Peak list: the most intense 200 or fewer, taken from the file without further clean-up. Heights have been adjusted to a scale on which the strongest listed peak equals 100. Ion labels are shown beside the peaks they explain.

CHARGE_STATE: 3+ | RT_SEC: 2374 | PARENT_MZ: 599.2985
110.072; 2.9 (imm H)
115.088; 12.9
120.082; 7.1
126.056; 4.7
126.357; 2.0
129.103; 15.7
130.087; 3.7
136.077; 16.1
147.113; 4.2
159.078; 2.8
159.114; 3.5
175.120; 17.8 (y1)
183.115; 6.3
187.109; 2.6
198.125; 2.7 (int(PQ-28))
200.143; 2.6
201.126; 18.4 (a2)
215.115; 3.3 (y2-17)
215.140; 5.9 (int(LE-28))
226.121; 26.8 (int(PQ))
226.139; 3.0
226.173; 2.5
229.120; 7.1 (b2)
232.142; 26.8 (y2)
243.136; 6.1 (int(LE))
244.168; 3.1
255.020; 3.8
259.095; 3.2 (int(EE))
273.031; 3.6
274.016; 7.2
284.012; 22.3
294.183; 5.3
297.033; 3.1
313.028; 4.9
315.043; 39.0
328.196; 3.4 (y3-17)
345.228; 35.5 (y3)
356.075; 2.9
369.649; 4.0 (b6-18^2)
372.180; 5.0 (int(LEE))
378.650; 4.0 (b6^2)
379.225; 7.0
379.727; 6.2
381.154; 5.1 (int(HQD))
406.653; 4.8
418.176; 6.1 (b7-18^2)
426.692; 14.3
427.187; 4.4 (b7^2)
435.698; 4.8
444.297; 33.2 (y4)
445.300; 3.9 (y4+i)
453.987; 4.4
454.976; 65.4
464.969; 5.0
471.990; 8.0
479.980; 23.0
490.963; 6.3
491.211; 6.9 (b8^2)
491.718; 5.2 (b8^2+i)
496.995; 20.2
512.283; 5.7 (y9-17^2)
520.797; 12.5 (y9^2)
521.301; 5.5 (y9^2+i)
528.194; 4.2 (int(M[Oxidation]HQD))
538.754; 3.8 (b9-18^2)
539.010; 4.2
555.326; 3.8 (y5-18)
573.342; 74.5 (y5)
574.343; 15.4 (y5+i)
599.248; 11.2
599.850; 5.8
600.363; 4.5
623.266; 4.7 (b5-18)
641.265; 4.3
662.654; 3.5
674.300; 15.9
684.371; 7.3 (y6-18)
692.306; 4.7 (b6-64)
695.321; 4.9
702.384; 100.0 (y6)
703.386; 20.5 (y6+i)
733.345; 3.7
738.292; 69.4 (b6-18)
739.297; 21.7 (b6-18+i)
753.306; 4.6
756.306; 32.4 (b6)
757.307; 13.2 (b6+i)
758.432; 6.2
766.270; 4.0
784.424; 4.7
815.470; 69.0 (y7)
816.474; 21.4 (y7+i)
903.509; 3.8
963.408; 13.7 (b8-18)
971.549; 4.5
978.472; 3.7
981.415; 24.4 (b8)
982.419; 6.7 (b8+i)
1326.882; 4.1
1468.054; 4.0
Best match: EVM[Oxidation]HQDPQLEEVIGR
Probability correct: 99%
Modifications: oxidation on M3; Molecular formula: C75H122N22O27S; Precursor error: +9.2 ppm; Protein match: RAS guanyl-releasing protein 4 (RASGRP4, Q8TDF6); Species: Homo sapiens; Order not fixed by the main ion series: E1-V2, M3-D6

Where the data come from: Organism of origin: Homo sapiens. MS2 fragmentation method: HCD.